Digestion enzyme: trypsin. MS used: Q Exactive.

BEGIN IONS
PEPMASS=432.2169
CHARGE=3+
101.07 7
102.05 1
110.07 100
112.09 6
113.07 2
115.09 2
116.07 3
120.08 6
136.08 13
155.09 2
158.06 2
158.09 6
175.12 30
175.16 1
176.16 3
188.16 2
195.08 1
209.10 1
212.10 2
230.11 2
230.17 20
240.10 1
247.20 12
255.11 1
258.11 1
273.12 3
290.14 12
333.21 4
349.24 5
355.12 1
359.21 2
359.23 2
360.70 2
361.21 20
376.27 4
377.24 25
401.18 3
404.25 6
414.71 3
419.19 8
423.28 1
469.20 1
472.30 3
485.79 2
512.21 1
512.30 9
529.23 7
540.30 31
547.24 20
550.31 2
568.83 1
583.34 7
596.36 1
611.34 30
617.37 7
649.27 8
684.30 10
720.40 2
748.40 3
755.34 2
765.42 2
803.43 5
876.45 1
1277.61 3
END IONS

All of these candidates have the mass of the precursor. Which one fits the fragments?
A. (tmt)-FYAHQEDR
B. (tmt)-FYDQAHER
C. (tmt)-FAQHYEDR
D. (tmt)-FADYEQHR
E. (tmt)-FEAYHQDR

A
Matches (b and y ions) = 11 for A, 4 for B, 5 for C, 2 for D and 3 for E.

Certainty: 99%
Annotated peaks: 175.12 y1 | 290.14 y2 | 419.19 y3 | 547.24 y4 | 684.30 y5 | 755.34 y6 | 377.24 b1 | 540.30 b2 | 611.34 b3 | 748.40 b4 | 876.45 b5 | 158.09 y1-17 | 273.12 y2-17 | 401.18 y3-18 | 529.23 y4-18 | 349.24 a1 | 512.30 a2 | 583.34 a3 | 720.40 a4 | 209.10 int. AH | 230.11 int. QE-28 | 240.10 int. QE-18 | 258.11 int. QE | 101.07 immonium Q | 102.05 immonium E | 110.07 immonium H | 112.09 immonium R-17 | 120.08 immonium F | 136.08 immonium Y | 230.17 whole tag